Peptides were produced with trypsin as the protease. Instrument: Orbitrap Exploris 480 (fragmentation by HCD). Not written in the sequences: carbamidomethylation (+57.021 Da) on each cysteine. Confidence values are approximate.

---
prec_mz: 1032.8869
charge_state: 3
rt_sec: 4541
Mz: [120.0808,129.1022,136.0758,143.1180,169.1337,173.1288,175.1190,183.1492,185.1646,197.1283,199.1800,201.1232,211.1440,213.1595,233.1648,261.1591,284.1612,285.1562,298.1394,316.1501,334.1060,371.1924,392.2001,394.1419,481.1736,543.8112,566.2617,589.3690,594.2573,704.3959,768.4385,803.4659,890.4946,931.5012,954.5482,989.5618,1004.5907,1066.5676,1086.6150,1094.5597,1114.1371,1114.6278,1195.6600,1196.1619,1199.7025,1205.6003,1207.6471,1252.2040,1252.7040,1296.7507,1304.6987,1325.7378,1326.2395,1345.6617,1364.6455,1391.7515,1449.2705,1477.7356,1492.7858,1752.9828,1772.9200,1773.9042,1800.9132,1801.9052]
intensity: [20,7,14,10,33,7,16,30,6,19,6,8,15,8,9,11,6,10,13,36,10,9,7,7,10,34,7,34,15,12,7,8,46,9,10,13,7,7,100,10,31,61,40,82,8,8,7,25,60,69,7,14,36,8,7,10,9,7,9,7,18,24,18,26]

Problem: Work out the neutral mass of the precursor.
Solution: Applying (m/z − 1.00728) × 3 yields 3095.639 Da.

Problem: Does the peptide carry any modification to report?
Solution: No, none to report.

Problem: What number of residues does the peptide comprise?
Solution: It contains 28 residues.

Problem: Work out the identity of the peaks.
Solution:
- 175.1190: y(1)
- 589.3690: y(5)
- 704.3959: y(6)
- 803.4659: y(7)
- 890.4946: y(8)
- 989.5618: y(9)
- 1086.6150: y(10)
- 543.8112: y(10)^2
- 1199.7025: y(11)
- 1296.7507: y(12)
- 954.5482: y(18)^2
- 1114.1371: y(21)^2
- 1195.6600: y(22)^2
- 1252.2040: y(23)^2
- 1325.7378: y(24)^2
- 201.1232: b(2)
- 316.1501: b(3)
- 594.2573: b(5)
- 1345.6617: b(11)
- 1800.9132: b(16)
- 768.4385: y(15)-H2O^2
- 298.1394: b(3)-H2O
- 173.1288: a(2)
- 566.2617: a(5)
- 169.1337: internal-VP-CO
- 183.1492: internal-PL-CO
- 197.1283: internal-VP
- 211.1440: internal-PL
- 233.1648: internal-FL-CO
- 261.1591: internal-FL
- 284.1612: internal-PVS
- 334.1060: internal-SDM
- 392.2001: internal-MFL
- 394.1419: internal-DMF
- 481.1736: internal-SDMF
- 120.0808: Imm-F
- 136.0758: Imm-Y
- 1196.1619: y(22)^2+i
- 1252.7040: y(23)^2+i
- 1326.2395: y(24)^2+i
- 1801.9052: b(16)+i

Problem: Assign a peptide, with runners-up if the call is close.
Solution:
  ISDMFLYYGVRPTTGVPLPVSVDSLITR (confidence 99%)

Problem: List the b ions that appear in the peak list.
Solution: b2, b3, b5, b11 and b16.

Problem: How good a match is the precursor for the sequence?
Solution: The expected m/z is 1032.8861, making the error +0.8 ppm.

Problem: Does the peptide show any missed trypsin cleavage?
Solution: There are none.

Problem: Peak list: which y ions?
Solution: y1, y5, y6, y7, y8, y9, y10, y11, y12, y18, y21, y22, y23 and y24.